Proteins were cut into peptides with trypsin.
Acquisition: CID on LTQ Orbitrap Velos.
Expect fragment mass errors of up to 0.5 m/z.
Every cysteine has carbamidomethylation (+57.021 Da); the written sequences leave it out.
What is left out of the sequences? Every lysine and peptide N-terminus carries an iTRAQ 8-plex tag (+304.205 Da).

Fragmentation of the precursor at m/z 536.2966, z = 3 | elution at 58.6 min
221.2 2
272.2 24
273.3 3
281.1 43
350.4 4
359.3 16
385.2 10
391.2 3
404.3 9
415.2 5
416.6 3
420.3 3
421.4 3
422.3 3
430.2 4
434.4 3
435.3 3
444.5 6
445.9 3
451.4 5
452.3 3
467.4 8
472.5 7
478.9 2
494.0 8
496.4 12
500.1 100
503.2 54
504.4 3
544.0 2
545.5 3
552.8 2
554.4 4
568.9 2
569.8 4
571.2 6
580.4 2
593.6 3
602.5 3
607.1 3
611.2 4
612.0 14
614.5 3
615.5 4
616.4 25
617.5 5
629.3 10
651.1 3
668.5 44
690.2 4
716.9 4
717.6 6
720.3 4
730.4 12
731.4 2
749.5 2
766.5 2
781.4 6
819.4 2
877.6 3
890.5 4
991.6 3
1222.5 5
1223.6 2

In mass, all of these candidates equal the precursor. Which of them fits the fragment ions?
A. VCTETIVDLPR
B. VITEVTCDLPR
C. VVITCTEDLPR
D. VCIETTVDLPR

C, namely VVITCTEDLPR. Matched b and y fragment ions: 6 for A, 7 for B, 17 for C and 7 for D.

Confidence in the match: very high, 99%
Fragment annotation:
272.2 y2
359.3 b4(2+)
385.2 y3
404.3 b1
445.9 y7(2+)
496.4 y8(2+)
500.1 y4
552.8 y9(2+)
554.4 b7(2+)
612.0 b8(2+)
616.4 b3
617.5 b3+i
629.3 y5
668.5 b9(2+)
716.9 b10(2+)
717.6 b4
730.4 y6
731.4 y6+i
877.6 b5
890.5 y7
991.6 y8